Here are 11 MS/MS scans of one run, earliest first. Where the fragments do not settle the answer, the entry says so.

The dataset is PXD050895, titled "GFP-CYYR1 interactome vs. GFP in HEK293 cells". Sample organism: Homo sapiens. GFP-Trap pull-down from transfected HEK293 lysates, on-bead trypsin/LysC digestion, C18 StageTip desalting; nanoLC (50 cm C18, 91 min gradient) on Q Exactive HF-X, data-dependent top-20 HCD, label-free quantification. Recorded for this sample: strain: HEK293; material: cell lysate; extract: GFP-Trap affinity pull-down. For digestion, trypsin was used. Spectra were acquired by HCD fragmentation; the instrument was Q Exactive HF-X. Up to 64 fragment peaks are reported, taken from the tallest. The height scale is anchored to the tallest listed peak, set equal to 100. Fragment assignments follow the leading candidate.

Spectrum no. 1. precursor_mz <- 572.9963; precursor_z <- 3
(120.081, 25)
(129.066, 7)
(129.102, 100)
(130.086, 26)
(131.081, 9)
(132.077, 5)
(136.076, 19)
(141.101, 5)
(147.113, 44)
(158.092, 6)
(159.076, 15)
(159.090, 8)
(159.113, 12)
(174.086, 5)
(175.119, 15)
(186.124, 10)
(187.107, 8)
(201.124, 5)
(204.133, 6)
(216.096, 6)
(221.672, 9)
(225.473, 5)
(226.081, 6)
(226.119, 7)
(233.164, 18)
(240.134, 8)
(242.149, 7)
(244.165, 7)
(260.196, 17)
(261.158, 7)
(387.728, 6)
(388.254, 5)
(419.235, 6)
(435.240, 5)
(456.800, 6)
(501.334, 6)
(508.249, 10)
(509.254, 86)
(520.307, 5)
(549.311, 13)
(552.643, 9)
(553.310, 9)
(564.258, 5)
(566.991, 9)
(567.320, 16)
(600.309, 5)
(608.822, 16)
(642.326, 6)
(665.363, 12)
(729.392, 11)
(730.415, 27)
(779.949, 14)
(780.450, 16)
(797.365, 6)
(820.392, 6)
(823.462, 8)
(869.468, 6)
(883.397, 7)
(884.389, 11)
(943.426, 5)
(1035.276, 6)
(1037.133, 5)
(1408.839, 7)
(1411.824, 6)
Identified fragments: 129.102 is y1-H2O, 130.086 is y1-NH3, 131.081 is a2, 136.076 is Y immonium, 147.113 is y1, 159.076 is b2, 240.134 is b3-H2O, 260.196 is y2, 388.254 is y3, 501.334 is y4, 520.307 is y13^3+, 549.311 is y14^3+, 566.991 is prec-H2O^3+, 567.320 is prec-NH3^3+, 600.309 is b11-NH3^2+, 608.822 is b11^2+, 665.363 is b12^2+, 729.392 is b13^2+, 730.415 is y12^2+, 779.949 is y13^2+, 780.450 is y13^2+ isotope, 823.462 is y14^2+
Rank 1: ASVKRPYTNAQIQIK
Confidence in the match: 0.99
Mods: none | Precursor error: -0.7 ppm | Explained intensity: 50% | Protein's organism: Homo sapiens | Observed mass: 1715.967 Da

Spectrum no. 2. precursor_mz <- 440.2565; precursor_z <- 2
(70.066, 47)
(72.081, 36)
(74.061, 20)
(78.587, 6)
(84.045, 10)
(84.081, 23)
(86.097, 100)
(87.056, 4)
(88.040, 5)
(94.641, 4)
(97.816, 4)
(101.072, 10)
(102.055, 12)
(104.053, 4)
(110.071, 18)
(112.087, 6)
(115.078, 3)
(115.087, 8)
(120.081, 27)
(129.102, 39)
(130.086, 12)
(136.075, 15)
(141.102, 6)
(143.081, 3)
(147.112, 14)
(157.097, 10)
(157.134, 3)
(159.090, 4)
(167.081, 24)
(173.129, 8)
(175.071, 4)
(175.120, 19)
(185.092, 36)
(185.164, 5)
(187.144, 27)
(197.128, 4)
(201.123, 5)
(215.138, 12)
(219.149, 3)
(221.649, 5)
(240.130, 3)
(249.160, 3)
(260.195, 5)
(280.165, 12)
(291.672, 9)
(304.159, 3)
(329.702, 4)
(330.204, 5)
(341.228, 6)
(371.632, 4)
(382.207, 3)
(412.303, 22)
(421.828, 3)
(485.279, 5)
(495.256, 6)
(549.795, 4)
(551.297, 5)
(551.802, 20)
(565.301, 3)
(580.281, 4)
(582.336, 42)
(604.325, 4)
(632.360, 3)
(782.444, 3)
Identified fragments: 70.066 is P immonium, 84.045 is Q-NH3 immonium, 84.081 is K-NH3 immonium, 86.097 is L/I immonium, 101.072 is Q immonium, 110.071 is H immonium, 129.102 is y1-H2O, 130.086 is y1-NH3, 147.112 is y1, 157.097 is a2, 167.081 is b2-H2O, 185.092 is b2, 280.165 is b3-H2O, 291.672 is y5^2+, 565.301 is y5-NH3, 582.336 is y5
Rank 1: SPLIGHQK
Confidence in the match: 0.75
Alternative assignments: anything else - 0.25
Observed mass: 878.498 Da

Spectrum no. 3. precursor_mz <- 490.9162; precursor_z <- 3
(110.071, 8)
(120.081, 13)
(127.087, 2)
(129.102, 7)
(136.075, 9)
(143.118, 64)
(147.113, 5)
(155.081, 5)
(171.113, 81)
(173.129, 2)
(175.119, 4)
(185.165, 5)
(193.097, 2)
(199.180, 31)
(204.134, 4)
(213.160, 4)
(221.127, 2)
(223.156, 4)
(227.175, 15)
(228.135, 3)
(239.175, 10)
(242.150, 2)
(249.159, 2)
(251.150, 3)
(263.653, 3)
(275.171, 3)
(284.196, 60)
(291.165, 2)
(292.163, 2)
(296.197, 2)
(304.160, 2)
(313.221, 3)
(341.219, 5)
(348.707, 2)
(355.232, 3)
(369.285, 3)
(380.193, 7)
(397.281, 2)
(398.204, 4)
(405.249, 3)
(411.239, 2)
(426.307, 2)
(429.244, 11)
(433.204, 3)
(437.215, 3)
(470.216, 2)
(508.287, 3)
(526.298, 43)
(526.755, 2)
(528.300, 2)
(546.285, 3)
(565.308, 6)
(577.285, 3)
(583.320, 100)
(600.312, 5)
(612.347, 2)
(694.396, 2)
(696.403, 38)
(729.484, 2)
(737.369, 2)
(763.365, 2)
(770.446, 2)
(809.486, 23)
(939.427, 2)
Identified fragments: 110.071 is H immonium, 120.081 is F immonium, 143.118 is a2, 171.113 is b2, 175.119 is y1, 470.216 is y8^2+, 526.755 is y9^2+, 577.285 is y10^2+, 600.312 is y5, 737.369 is y6, 939.427 is y8
Rank 1: GIFTISDHPAEQR
Confidence in the match: 0.99
Mods: none | Precursor error: +0.3 ppm | Explained intensity: 28% | Protein's organism: Homo sapiens | Observed mass: 1469.727 Da
Apparently also in the isolation window: AVLLGPPGAGK (2+), giving 147.113 is y1, 204.134 is y2, 275.171 is y3, 284.196 is b3, 397.281 is b4, 429.244 is y5, 526.298 is y6, 583.320 is y7, 696.403 is y8, 809.486 is y9

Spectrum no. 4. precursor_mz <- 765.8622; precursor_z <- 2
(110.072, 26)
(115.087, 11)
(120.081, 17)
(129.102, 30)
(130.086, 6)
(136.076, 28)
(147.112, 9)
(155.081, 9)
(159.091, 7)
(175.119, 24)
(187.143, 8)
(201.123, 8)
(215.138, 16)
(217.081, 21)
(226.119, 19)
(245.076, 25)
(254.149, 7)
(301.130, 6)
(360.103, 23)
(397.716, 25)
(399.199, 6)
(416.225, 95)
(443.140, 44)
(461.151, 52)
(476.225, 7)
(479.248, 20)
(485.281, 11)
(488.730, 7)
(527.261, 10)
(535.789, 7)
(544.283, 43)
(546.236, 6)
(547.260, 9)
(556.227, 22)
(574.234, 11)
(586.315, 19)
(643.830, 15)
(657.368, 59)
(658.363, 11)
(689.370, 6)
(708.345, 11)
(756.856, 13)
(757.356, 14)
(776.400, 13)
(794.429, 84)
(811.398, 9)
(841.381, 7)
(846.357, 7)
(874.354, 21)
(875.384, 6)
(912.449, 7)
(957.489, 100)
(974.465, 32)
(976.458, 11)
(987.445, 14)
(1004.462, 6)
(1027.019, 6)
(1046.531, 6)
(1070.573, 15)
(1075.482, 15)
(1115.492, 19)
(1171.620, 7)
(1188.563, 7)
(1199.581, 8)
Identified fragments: 110.072 is H immonium, 120.081 is F immonium, 129.102 is y1-H2O, 130.086 is y1-NH3, 147.112 is y1, 544.283 is b6, 756.856 is prec-H2O^2+, 757.356 is prec-NH3^2+, 987.445 is y8, 1115.492 is y9
Rank 1: GALSSQDSPHFQEK
Confidence in the match: 0.55
Alternative assignments: anything else - 0.45
Observed mass: 1529.710 Da

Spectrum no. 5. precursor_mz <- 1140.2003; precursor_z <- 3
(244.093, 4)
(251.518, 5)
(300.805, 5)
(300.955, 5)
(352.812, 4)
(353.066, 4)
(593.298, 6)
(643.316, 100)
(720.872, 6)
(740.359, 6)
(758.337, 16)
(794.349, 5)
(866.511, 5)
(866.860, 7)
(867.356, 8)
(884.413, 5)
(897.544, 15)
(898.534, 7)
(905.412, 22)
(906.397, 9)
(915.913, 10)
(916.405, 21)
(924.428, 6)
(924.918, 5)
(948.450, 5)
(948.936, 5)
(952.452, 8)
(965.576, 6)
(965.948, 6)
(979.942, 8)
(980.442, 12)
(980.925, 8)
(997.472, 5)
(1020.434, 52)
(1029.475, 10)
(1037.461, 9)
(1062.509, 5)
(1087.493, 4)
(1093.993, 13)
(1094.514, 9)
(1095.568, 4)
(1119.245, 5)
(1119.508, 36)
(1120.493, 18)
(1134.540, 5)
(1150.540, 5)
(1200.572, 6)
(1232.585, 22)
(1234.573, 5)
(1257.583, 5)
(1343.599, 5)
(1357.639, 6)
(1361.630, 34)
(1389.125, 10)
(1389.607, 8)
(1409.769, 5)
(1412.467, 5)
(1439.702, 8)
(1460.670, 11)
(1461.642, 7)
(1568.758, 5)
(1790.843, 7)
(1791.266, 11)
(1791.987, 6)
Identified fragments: 244.093 is int. DQ, 643.316 is y5, 758.337 is y6, 866.511 is b7, 905.412 is y7, 915.913 is b15^2+, 965.576 is b8, 979.942 is b16^2+, 980.442 is b16^2+ isotope, 1020.434 is y8, 1029.475 is b17^2+, 1093.993 is b18^2+, 1119.508 is y9, 1134.540 is prec-NH3^3+, 1150.540 is b19^2+, 1232.585 is y10, 1257.583 is b21^2+, 1343.599 is y11-H2O, 1361.630 is y11, 1439.702 is b12, 1460.670 is y12, 1568.758 is b13
Rank 1: LLPERKEVEETDEM[Oxidation]DQVELVDFDPNQER
Confidence in the match: 0.90
Mods: oxidation on M14 | Precursor error: -2.7 ppm | Explained intensity: 57% | Protein's organism: Homo sapiens | Observed mass: 3417.579 Da

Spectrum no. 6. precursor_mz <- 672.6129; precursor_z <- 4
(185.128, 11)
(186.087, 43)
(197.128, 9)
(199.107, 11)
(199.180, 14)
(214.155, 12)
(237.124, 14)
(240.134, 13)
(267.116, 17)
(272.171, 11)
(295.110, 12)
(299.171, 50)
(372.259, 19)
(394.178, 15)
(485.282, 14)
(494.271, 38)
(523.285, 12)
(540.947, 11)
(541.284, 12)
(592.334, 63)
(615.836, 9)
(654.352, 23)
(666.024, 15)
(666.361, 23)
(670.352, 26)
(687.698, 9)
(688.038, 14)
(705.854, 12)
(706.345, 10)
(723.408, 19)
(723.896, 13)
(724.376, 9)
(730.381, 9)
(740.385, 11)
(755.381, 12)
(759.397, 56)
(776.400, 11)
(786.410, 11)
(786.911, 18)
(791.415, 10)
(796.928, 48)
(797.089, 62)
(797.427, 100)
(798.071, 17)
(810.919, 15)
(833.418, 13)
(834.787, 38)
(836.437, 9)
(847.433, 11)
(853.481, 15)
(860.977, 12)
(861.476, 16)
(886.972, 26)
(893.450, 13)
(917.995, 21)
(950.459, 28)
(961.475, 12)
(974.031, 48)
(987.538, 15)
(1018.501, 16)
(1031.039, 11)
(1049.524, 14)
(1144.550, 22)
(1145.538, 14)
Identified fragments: 185.128 is int. AL, 186.087 is b2, 197.128 is int. PV, 272.171 is y2, 299.171 is b3, 494.271 is y8^2+, 592.334 is y10^2+, 687.698 is y17^3+, 688.038 is y17^3+ isotope, 723.408 is y12^2+, 724.376 is b7-NH3, 730.381 is y18^3+, 759.397 is y19^3+, 796.928 is y13^2+, 797.089 is y20^3+, 797.427 is y20^3+ isotope, 834.787 is y21^3+, 860.977 is y14^2+, 861.476 is y14^2+ isotope, 950.459 is b9-NH3, 974.031 is y16^2+, 987.538 is y8, 1031.039 is y17^2+
Rank 1: NALLSQNPEKFVYPVPYTTRPPR
Confidence in the match: 0.99
Mods: none | Precursor error: -0.2 ppm | Explained intensity: 55% | Protein's organism: Homo sapiens | Observed mass: 2686.422 Da

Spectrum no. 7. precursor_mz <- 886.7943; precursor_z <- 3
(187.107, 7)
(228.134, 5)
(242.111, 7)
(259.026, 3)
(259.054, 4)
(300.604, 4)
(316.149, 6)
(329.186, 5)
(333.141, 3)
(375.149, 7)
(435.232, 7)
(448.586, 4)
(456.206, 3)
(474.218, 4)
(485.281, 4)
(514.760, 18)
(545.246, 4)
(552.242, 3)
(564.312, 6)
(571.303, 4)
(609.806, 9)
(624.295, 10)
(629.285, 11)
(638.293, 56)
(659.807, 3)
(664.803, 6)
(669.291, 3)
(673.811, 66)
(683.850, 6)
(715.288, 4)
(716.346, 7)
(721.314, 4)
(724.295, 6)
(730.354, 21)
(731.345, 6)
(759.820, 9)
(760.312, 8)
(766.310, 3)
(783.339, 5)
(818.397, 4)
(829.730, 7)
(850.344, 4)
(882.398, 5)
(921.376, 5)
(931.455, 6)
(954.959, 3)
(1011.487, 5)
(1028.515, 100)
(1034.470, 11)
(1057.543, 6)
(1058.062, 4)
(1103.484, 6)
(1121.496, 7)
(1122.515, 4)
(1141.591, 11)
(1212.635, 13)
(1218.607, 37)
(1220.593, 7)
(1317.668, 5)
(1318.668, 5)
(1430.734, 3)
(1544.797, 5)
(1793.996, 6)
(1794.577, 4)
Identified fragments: 242.111 is b3-H2O, 375.149 is b4, 435.232 is y3, 456.206 is b5-H2O, 474.218 is b5, 609.806 is y10^2+, 1218.607 is y10, 1317.668 is y11, 1318.668 is y11 isotope, 1544.797 is y13
Rank 1: ASTDVAGQAVTINLVPTEEQAKPYR
Confidence in the match: 0.90
Mods: none | Precursor error: -1.9 ppm | Explained intensity: 14% | Protein's organism: Homo sapiens | Observed mass: 2657.361 Da

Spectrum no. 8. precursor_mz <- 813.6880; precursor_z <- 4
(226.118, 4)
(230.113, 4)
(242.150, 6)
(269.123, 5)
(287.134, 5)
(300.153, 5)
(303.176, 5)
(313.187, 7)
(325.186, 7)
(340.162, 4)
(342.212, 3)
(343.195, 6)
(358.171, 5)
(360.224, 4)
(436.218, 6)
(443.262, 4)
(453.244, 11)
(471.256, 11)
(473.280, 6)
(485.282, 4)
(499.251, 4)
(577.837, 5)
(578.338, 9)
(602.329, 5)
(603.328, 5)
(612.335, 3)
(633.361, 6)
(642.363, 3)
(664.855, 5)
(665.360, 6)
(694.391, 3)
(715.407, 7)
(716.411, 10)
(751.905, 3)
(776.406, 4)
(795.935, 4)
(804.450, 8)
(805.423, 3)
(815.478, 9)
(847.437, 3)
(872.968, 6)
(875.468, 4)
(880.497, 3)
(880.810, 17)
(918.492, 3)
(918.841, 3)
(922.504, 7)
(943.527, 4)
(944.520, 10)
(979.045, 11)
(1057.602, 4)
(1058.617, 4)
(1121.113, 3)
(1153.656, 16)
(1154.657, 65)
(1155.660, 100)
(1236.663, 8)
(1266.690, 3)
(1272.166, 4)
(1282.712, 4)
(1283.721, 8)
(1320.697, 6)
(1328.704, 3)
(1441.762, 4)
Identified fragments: 313.187 is b3, 499.251 is b5, 612.335 is b6, 694.391 is y11^2+, 751.905 is y12^2+, 872.968 is y14^2+, 880.810 is y24^3+, 918.492 is y25^3+, 922.504 is y15^2+, 979.045 is y16^2+, 1121.113 is y19^2+, 1236.663 is y22^2+, 1272.166 is y23^2+, 1320.697 is y24^2+
Rank 1: AQIADLPAGSSGNILVELDEAQKPYLVQRR
Confidence in the match: 0.90
Mods: none | Precursor error: -2.5 ppm | Explained intensity: 16% | Protein's organism: Homo sapiens | Observed mass: 3250.723 Da
Apparently also in the isolation window: LAGTQPLEVLEAVQR (2+), giving 242.150 is b3, 303.176 is y2, 343.195 is b4, 471.256 is b5, 473.280 is y4, 602.329 is y5, 715.407 is y6, 1153.656 is y10

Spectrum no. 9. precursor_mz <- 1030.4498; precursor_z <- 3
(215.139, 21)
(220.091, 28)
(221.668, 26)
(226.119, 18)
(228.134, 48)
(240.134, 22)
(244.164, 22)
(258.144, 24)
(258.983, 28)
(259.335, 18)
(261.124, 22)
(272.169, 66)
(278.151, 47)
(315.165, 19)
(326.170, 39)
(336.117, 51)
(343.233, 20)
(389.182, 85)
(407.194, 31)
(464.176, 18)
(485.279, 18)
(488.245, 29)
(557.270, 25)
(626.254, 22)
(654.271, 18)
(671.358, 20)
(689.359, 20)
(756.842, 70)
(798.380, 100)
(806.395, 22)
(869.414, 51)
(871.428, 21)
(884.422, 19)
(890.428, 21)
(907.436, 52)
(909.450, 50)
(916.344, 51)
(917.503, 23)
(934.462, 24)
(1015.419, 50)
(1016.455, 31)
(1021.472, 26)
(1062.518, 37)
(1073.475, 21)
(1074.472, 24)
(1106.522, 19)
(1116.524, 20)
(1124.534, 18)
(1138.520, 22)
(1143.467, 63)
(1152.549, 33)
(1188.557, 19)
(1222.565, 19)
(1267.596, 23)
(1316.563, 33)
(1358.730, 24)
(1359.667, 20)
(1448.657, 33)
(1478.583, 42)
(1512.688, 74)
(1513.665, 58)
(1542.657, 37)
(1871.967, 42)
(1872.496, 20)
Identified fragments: 261.124 is y2-NH3, 278.151 is y2, 326.170 is int. PVE, 336.117 is int. YGD, 389.182 is y3-H2O, 407.194 is y3, 464.176 is int. QYGD, 654.271 is b7-H2O, 756.842 is y13^2+, 798.380 is y6, 869.414 is y7, 916.344 is b9, 1015.419 is b10, 1016.455 is y8, 1073.475 is y9, 1074.472 is y9 isotope, 1143.467 is b11, 1316.563 is y11, 1478.583 is b14, 1512.688 is y13
Rank 1: SPVDESGDEVQYGDVPVENGM[Oxidation]APFFEMK
Confidence in the match: 0.90
Mods: oxidation on M21 | Precursor error: -1.4 ppm | Explained intensity: 43% | Protein's organism: Homo sapiens | Observed mass: 3088.328 Da

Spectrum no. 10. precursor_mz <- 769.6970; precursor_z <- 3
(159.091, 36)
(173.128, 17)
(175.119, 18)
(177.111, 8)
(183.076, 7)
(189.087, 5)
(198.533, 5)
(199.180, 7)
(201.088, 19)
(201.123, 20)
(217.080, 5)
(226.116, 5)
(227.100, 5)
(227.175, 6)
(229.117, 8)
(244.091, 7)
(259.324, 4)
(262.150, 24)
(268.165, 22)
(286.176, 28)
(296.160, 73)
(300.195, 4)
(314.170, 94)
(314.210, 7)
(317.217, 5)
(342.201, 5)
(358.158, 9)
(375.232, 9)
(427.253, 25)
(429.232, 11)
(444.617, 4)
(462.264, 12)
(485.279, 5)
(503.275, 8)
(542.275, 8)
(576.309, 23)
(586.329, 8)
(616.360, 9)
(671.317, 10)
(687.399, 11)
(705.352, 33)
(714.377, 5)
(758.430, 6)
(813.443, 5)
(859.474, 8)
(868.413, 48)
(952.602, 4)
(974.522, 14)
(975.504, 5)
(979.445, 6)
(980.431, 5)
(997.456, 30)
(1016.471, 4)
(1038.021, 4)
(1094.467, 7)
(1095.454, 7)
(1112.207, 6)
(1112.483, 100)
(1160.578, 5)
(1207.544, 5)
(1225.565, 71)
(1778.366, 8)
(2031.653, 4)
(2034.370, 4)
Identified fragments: 159.091 is W immonium, 189.087 is a2, 217.080 is b2, 300.195 is y3-NH3, 317.217 is y3, 503.275 is y5, 616.360 is y6, 687.399 is y7, 758.430 is y8, 859.474 is y9, 974.522 is y10, 1160.578 is y11
Rank 1: TDWSLSDVDQWDTAALADGIK
Confidence in the match: 0.90
Mods: none | Precursor error: -0.5 ppm | Explained intensity: 12% | Protein's organism: Homo sapiens | Observed mass: 2306.069 Da

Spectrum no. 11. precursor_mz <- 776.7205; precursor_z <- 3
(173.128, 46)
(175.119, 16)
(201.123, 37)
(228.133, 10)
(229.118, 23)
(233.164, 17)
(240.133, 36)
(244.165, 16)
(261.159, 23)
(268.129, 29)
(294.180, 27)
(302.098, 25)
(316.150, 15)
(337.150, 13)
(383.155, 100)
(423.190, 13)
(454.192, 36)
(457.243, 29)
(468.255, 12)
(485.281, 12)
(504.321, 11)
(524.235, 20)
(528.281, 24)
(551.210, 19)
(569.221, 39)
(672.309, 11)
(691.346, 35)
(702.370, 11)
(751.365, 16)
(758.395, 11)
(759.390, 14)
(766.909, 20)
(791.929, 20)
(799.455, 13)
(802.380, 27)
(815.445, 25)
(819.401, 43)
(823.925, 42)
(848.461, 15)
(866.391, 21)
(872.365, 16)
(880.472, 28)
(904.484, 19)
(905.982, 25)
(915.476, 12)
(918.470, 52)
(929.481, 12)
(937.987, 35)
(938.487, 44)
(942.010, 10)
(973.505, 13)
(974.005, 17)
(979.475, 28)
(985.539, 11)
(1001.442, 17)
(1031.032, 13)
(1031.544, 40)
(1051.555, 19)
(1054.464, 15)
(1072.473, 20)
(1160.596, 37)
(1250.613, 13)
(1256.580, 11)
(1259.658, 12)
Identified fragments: 240.133 is a3, 268.129 is b3, 302.098 is int. DAD, 383.155 is b4, 423.190 is y3, 454.192 is b5, 524.235 is y4, 551.210 is b6-H2O, 569.221 is b6, 751.365 is y6, 758.395 is y13-NH3^2+, 766.909 is y13^2+, 791.929 is y14-CH4SO^2+, 823.925 is y14^2+, 866.391 is y7, 880.472 is y15^2+, 905.982 is y16-CH4SO^2+, 915.476 is y8-CH4SO, 929.481 is y16-NH3^2+, 937.987 is y16^2+, 938.487 is y16^2+ isotope, 973.505 is y17^2+, 974.005 is y17^2+ isotope, 979.475 is y8, 1250.613 is b12
Rank 1: [Gln->pyro-Glu]-QGVDADINGLRQVLDNLTM[Oxidation]EK
Confidence in the match: 0.99
Mods: cyclisation to pyroglutamate on the N-terminus and oxidation on M19 | Precursor error: -1.3 ppm | Explained intensity: 45% | Protein's organism: Homo sapiens | Observed mass: 2327.140 Da
Apparently also in the isolation window: TVDLQDAEEAVELVQYAYFK (3+), giving 201.123 is b2, 294.180 is y2, 316.150 is b3, 457.243 is y3, 528.281 is y4, 691.346 is y5, 819.401 is y6, 918.470 is y7, 1001.442 is b9, 1072.473 is b10, 1160.596 is y9, 1259.658 is y10